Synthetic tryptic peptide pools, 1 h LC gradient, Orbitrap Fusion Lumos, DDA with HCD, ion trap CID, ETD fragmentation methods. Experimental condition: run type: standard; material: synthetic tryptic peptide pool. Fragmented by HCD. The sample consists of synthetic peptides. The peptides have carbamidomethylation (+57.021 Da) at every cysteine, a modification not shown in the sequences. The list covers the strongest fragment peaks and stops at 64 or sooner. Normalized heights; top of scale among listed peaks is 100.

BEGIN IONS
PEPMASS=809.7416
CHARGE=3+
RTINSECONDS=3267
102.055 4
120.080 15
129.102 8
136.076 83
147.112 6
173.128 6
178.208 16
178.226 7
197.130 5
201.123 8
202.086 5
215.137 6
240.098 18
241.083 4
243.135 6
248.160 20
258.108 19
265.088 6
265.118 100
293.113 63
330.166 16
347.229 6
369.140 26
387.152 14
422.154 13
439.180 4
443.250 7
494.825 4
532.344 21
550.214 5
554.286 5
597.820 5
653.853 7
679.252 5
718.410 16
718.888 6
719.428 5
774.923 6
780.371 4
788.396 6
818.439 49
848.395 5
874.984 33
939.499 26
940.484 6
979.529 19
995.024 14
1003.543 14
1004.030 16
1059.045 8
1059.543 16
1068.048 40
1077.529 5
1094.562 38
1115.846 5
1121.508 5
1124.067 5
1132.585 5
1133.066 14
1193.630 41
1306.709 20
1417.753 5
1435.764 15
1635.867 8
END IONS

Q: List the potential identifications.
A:
1. YEEQEISLEIVDNFWGKVTK | high

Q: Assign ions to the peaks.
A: imm E 102.06 | imm F 120.08 | y(1)-H2O 129.10 | imm Y 136.08 | y(1) 147.11 | IS-CO internal 173.13 | IS internal 201.12 | EI-CO internal 215.14 | EQ-H2O internal 240.10 | EI internal 243.14 | y(2) 248.16 | EQ internal 258.11 | a(2) 265.12 | b(2) 293.11 | EIS internal 330.17 | y(3) 347.23 | EEQ-H2O internal 369.14 | EEQ internal 387.15 | b(3) 422.15 | EISL internal 443.25 | y(5) 532.34 | b(4) 550.21 | y(11)++ 653.85 | b(5) 679.25 | y(6) 718.41 | y(13)++ 774.92 | y(14)++ 818.44 | y(15)++ 874.98 | y(16)++ 939.50 | y(8) 979.53 | y(17)-NH3++ 995.02 | y(17)++ 1003.54 | y(17)++ 13C 1004.03 | y(18)-H2O++ 1059.05 | y(18)-NH3++ 1059.54 | y(18)++ 1068.05 | y(9)-NH3 1077.53 | y(9) 1094.56 | b(9) 1121.51 | y(19)-NH3++ 1124.07 | y(19)++ 1132.59 | y(10) 1193.63 | y(11) 1306.71 | y(12)-H2O 1417.75 | y(12) 1435.76 | y(14) 1635.87

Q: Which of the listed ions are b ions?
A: b2, b3, b4, b5 and b9.

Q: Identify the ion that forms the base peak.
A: At m/z 265.118 the ion is a(2), which denotes the first 2 residues (YE), charge 1+, minus CO.